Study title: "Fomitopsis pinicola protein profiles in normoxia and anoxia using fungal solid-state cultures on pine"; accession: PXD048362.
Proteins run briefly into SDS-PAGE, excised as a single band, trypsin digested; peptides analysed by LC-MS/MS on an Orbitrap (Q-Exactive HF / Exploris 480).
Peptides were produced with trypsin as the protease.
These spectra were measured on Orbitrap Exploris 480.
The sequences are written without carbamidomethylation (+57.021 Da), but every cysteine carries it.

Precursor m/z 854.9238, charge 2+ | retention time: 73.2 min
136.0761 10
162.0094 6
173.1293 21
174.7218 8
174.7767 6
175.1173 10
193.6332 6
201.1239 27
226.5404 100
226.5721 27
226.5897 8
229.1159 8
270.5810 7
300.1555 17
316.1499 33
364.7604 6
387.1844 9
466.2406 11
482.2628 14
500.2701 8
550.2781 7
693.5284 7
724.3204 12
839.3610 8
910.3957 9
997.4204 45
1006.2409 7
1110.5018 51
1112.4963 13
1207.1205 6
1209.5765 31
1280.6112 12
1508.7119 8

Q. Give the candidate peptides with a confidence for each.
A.
* SIDLAVISADEEGYAR, 99%

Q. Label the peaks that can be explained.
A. 136.0761 Y immonium, 173.1293 a2, 175.1173 y1, 201.1239 b2, 229.1159 internal ID, 300.1555 internal DLA, 316.1499 b3, 387.1844 internal ISAD, 466.2406 y4, 482.2628 b5-18, 500.2701 b5, 724.3204 y6, 839.3610 y7, 910.3957 y8, 997.4204 y9, 1110.5018 y10, 1209.5765 y11, 1280.6112 y12, 1508.7119 y14